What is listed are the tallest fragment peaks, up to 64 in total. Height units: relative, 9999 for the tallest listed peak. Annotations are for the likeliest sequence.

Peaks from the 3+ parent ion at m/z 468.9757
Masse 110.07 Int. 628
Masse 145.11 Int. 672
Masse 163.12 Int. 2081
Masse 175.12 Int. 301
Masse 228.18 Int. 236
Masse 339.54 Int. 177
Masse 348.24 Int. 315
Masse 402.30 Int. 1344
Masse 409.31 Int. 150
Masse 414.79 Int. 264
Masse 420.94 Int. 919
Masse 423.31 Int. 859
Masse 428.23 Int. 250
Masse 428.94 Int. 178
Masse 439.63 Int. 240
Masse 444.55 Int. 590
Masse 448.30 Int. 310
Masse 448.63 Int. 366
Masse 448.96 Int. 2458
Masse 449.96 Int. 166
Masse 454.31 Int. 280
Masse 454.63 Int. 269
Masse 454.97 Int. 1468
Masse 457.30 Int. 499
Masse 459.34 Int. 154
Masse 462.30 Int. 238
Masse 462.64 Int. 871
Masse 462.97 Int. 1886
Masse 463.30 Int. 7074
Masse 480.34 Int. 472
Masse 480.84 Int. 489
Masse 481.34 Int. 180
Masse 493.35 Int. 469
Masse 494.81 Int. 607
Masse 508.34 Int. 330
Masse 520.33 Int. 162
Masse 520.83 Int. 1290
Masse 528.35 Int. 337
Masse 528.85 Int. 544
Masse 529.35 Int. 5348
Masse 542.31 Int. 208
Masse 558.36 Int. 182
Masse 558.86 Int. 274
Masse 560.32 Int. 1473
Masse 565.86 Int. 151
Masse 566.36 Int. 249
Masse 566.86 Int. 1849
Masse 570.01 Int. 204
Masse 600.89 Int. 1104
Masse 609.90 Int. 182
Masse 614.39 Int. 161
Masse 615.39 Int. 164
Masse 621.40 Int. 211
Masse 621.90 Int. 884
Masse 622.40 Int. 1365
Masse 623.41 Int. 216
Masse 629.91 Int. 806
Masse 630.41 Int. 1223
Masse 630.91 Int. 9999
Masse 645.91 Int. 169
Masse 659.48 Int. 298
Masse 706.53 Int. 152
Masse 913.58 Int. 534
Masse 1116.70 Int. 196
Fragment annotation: 348.24 = y2 +GK[+144.1021], 560.32 = y4 +PD, 494.81 = y6++ +K[+144.1021]R, 423.31 = b3++ +[+144.1021]-K[+144.1021]K[+144.1021]R, 529.35 = b5++ +PD, 542.31 = y4-H2O, 414.79 = b3-NH3++, 520.83 = b5-NH3++, 462.97 = prec-H2O+++, 463.30 = prec-NH3+++, 145.11 = whole tag
Proposed peptide: [+144.1021]-K[+144.1021]K[+144.1021]RPDGK[+144.1021]
Match probability: 70%
Observed mass: 1403.905 Da

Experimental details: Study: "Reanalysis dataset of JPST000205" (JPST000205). The sample was prepared from Homo sapiens. Recorded for this sample: strain: HCT116; material: cells; health: colorectal cancer; itraq mix: metastatic clone (116, 117) vs non-metastatic parent clone (114, 115). Digested with trypsin. Measurements were performed with LTQ Orbitrap Velos as the instrument.